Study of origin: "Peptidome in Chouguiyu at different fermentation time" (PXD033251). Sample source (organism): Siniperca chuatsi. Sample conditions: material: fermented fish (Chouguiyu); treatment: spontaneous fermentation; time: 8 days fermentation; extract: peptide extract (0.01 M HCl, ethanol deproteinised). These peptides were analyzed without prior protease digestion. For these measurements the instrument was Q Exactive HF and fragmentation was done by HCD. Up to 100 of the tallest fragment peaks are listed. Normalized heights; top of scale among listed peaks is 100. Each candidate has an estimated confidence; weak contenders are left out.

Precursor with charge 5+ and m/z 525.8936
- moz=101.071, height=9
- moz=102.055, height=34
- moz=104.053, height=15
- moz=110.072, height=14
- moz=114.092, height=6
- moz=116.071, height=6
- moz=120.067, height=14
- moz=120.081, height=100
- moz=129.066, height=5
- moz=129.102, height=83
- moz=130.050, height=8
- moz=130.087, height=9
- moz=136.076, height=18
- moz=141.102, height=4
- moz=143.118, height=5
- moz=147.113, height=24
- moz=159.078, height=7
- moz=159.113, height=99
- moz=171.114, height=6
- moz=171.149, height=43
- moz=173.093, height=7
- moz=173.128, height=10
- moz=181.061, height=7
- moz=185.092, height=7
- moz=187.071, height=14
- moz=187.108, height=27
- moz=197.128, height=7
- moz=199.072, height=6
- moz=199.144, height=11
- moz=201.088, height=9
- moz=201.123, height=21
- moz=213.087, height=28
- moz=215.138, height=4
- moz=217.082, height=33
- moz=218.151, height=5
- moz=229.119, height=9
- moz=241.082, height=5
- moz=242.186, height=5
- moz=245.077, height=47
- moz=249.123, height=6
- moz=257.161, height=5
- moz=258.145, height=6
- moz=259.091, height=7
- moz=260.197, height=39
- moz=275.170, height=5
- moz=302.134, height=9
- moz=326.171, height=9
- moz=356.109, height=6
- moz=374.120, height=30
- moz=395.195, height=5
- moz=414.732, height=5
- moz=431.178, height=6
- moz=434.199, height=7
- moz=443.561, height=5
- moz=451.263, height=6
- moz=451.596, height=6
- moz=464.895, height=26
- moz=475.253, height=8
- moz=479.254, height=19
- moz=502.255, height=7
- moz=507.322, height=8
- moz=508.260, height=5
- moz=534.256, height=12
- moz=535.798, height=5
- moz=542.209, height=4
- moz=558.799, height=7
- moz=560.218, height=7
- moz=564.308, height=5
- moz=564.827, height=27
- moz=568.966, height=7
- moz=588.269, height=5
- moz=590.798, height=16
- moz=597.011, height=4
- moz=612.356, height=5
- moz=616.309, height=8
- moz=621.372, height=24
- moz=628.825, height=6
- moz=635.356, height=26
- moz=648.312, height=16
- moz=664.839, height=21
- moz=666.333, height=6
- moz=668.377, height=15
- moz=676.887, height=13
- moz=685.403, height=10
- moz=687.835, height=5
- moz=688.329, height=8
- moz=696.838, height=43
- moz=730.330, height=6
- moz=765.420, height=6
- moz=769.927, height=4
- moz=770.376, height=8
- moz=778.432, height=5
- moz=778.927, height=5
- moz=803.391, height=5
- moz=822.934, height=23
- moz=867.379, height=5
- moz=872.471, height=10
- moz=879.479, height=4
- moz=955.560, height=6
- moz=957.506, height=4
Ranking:
1) KKQADSVAELGEQIDNLQRVKQK: 99%
Modifications: none | Formula: C111H193N35O38 | Monoisotopic mass: 2624.4246 Da | Intensity explained: 23% | Measured neutral mass: 2624.432 Da
Identified fragments: Q immonium = 101.071, E immonium = 102.055, b2++ = 129.102, y1-NH3+ = 130.087, y1+ = 147.113, y2-H2O+ = 257.161, y2-NH3+ = 258.145, y2+ = 275.170, b8++ = 414.732, b9++ = 479.254, y8++ = 507.322, b10++ = 535.798, b11++ = 564.308, y9++ = 564.827, y10-H2O++ = 612.356, y10++ = 621.372, b12++ = 628.825, y11-NH3++ = 676.887, y11++ = 685.403, y13-NH3++ = 769.927, y13++ = 778.432, y13++ M+1 = 778.927, b9+ = 957.506